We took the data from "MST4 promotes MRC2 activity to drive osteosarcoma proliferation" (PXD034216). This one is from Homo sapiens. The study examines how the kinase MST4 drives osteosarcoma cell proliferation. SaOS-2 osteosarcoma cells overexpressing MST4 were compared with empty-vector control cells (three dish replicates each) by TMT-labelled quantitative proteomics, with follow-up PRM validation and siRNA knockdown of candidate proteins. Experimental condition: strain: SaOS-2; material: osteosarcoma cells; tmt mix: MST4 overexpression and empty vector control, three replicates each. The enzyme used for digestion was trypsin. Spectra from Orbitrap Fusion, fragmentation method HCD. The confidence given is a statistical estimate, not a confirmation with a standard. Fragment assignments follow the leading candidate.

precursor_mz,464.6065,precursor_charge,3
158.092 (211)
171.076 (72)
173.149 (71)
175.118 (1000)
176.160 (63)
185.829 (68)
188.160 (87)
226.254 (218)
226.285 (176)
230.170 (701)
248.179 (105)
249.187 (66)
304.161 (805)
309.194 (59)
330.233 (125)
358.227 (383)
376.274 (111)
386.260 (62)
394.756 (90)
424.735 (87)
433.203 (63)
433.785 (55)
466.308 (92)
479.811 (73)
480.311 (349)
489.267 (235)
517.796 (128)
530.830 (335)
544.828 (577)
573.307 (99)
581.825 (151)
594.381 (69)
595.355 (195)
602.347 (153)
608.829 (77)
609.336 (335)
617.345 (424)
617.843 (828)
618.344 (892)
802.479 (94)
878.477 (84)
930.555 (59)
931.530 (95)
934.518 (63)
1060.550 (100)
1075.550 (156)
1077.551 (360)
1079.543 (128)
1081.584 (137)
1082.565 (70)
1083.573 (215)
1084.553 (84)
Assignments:
175.118 y(1) +R
304.161 y(2) +E
433.203 y(3) +E
517.796 y(6)^2 +MLK(tmt)
358.227 b(1) +(tmt)-Q
489.267 b(2) +M
602.347 b(3) +L
480.311 b(4)^2 +K(tmt)
544.828 b(5)^2 +E
158.092 y(1)-17
330.233 a(1)
230.170 whole tag
Sequence: (tmt)-QMLK(tmt)EER [98%]
Modifications: a TMT 6/10/11-plex tag on the N-terminus and a TMT 6/10/11-plex tag on K4
Bonds covered: 6 of 6
Precursor neutral mass: 1390.798 Da
Order taken from the database: none